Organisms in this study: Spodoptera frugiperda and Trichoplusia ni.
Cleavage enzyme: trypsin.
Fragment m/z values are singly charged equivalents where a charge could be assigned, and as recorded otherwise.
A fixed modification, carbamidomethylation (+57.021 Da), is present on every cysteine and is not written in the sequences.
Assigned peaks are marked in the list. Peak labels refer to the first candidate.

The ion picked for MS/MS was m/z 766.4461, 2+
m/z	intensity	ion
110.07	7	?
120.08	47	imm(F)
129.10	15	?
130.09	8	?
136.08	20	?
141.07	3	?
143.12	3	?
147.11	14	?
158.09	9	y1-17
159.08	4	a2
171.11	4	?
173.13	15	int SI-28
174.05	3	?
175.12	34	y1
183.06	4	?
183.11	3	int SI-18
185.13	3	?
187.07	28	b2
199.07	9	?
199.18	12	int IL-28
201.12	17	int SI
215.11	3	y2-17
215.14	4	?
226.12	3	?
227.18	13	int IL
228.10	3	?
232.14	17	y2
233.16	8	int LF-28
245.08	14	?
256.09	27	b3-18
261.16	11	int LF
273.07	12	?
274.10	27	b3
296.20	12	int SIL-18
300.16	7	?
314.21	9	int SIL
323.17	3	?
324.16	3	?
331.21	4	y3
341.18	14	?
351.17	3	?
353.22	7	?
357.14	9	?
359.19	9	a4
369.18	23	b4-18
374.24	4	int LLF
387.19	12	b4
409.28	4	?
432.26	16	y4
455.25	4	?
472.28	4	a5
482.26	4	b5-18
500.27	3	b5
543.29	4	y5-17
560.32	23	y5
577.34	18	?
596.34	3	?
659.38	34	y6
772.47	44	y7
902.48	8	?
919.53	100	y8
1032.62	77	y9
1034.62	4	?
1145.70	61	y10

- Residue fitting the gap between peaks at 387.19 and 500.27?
  For a gap of 113.08, the match is leucine or isoleucine (L/I), with residue mass 113.08.

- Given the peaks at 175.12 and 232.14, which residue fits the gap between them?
  The spacing of 57.02 matches glycine (G), whose residue mass is 57.02.

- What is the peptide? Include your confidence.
  GESILLFLVQTVGR
Confidence: almost certain, 99%
Also possible: none found

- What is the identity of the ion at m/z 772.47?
  That peak, m/z 772.47, is y7: the last 7 residues (LVQTVGR), charge 1+.

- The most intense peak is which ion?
  The ion y8 gives the peak at m/z 919.53; it corresponds to the last 8 residues (FLVQTVGR), charge 1+.

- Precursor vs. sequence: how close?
  By calculation the m/z is 766.4458, which means an error of +0.4 ppm.